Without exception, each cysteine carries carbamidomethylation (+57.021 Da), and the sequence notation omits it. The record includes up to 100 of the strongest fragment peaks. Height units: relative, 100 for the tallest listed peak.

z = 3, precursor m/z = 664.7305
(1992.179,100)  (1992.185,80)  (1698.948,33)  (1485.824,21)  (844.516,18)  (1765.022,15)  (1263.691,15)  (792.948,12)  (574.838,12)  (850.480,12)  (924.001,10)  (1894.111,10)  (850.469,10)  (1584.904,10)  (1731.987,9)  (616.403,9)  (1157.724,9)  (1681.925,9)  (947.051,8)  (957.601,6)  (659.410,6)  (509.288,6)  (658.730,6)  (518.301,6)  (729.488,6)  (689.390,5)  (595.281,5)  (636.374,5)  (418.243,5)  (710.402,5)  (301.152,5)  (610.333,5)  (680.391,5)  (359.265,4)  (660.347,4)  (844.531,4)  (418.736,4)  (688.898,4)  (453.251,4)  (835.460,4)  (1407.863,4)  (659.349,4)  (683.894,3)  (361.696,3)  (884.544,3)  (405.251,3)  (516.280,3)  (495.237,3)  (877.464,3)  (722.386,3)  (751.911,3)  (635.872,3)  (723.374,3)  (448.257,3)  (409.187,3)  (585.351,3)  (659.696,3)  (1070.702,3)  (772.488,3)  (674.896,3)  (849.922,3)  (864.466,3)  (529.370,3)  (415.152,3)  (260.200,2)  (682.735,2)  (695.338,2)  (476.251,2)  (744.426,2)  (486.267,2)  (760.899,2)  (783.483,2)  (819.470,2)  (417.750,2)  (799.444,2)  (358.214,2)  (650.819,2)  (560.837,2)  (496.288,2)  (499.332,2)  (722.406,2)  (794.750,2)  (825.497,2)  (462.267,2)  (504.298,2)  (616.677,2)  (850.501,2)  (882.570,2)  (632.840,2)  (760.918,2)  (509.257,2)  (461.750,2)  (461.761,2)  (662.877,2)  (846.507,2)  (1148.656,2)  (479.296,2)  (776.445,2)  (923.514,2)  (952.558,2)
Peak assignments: {"y2": 260.20, "y3": 359.27, "y5": 529.37, "y6": 616.40, "y7": 729.49, "y8": 844.52, "y9": 957.60, "y9^2": 479.30, "y10": 1070.70, "y11": 1157.72, "y13": 1407.86, "y15^2": 825.50, "y16": 1765.02, "y17^2": 947.05, "b6": 722.39, "b6^2": 361.70, "b7": 835.46, "b7^2": 418.24, "b8^2": 461.75, "b9^2": 518.30, "b10": 1148.66, "b10^2": 574.84, "b11": 1263.69, "b12^2": 688.90, "b14^2": 760.92, "b9-H2O^2": 509.29, "b12-NH3^2": 680.39, "b14-H2O^2": 751.91, "precursor-H2O^3": 658.73, "precursor": 1992.18}
Peptide call: VKDIQ(+0.98)HISILDLSGIVIK
Match confidence: good
Could also be: -
Calculated monoisotopic mass: 1991.1667 Da
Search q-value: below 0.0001
Measured neutral mass: 1991.170 Da
Residues whose order the peaks leave open: I4-Q5, I17-K18

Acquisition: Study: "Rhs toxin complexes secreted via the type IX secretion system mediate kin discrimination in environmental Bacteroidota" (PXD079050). This sample is of Chryseobacterium nematophagum origin. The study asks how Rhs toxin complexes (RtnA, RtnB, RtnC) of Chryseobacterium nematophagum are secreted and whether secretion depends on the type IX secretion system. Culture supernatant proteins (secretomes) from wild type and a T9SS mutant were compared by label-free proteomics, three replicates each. Conditions of this sample: material: culture supernatant (secreted proteins); genotype: wild type; time: overnight culture; extract: TCA precipitation. Enzymatic digestion was performed using trypsin. The peptides were measured on timsTOF HT.